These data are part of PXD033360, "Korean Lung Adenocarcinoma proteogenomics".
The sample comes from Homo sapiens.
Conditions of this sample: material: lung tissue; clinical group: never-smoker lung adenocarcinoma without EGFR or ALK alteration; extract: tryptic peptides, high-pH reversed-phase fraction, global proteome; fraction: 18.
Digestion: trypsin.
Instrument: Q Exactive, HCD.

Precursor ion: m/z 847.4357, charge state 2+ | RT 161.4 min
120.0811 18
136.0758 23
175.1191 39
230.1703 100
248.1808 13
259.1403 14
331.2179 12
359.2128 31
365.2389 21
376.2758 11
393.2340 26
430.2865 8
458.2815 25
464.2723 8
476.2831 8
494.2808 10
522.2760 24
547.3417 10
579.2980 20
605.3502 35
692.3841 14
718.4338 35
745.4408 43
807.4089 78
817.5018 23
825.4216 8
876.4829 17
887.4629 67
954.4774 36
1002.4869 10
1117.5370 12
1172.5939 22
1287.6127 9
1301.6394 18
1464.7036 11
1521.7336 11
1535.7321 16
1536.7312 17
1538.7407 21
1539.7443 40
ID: (tmt)-YEGIDFYTSITR
Reliability: firm, 99%
Modified residues: a TMT 6/10/11-plex tag on the N-terminus; Chemical formula: C75[13C]4H117N16[15N]O24; Monoisotopic mass: 1692.8562 Da; Matched intensity: 59%; Cleavages seen: 9 of 11; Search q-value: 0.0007; Neutral mass: 1692.857 Da; Termini: one end was not made by the enzyme
Identified fragments:
230.17,cleaved tag
807.41,b5
887.46,y7
175.12,y1
954.48,b6
393.23,b1
522.28,b2
136.08,imm(Y)
1172.59,y10
365.24,a1
579.30,b3
1301.64,y11
120.08,imm(F)
692.38,b4
259.14,y2-17
1117.54,b7
1002.49,y8
494.28,a2
1287.61,b9-18
476.28,y4